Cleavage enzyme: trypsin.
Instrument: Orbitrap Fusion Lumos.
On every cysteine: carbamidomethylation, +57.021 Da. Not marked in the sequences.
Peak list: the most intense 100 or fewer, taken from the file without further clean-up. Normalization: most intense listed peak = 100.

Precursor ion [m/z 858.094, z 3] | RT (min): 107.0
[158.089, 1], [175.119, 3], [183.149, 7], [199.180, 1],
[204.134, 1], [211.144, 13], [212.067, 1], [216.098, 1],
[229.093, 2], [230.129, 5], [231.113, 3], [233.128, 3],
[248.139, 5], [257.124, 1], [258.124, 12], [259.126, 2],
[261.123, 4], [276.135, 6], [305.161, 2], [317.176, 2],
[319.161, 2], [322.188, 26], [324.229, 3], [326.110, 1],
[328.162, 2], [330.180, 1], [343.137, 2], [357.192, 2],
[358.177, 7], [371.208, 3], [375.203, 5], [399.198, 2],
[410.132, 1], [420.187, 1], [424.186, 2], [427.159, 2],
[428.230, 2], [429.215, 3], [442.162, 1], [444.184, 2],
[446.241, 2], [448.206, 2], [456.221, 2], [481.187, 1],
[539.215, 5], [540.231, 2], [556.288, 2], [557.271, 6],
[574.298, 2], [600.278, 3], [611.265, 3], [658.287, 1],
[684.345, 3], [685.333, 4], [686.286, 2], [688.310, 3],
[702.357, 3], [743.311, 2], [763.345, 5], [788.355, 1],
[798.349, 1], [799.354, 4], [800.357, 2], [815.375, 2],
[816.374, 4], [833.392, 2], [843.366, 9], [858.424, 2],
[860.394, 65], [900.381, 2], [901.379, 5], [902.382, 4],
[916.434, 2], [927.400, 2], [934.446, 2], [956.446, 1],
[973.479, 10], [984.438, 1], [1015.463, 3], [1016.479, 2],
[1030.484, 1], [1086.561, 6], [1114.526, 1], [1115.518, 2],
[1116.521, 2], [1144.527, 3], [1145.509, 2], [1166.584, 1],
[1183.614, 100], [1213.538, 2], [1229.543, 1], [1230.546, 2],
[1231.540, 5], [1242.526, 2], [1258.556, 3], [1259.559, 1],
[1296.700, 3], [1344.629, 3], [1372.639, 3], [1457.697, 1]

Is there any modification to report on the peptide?
No modifications to list.

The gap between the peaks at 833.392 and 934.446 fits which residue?
The interval measures 101.054 and matches threonine (T), residue mass 101.048.

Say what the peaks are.
175.119 y1 +R, 322.188 y2 +F, 600.278 y4 +YD, 763.345 y5 +Y, 860.394 y6 +P, 973.479 y7 +I, 1086.561 y8 +L, 1183.614 y9 +P, 1296.700 y10 +L, 276.135 b2 +QF, 375.203 b3 +V, 446.241 b4 +A, 574.298 b5 +Q, 702.357 b6 +Q, 833.392 b7 +M, 934.446 b8 +T, 305.161 y2-NH3, 420.187 y3-NH3, 843.366 y6-NH3, 956.446 y7-NH3, 1166.584 y9-NH3, 258.124 b2-H2O, 357.192 b3-H2O, 358.177 b3-NH3, 428.230 b4-H2O, 429.215 b4-NH3, 556.288 b5-H2O, 557.271 b5-NH3, 684.345 b6-H2O, 685.333 b6-NH3, 816.374 b7-NH3, 916.434 b8-H2O, 1030.484 b9-H2O, 1144.527 b10-H2O, 1145.509 b10-NH3, 1258.556 b11-H2O, 1372.639 b12-NH3, 248.139 a2, 183.149 internal LP-CO, 211.144 internal LP, 216.098 internal TN, 229.093 internal NN, 233.128 internal PY-CO, 257.124 internal QQ, 261.123 internal PY, 324.229 internal LPL, 328.162 internal AQQ, 343.137 internal NNN, 424.186 internal PYY, 442.162 internal YYD, 444.184 internal TNNN, 456.221 internal NNNL, 539.215 internal PYYD, 686.286 internal PYYDF, 259.126 b2-H2O iso1, 1259.559 b11-H2O iso1

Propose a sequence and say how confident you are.
QFVAQQMTNNNLPLIPYYDFR [0.99]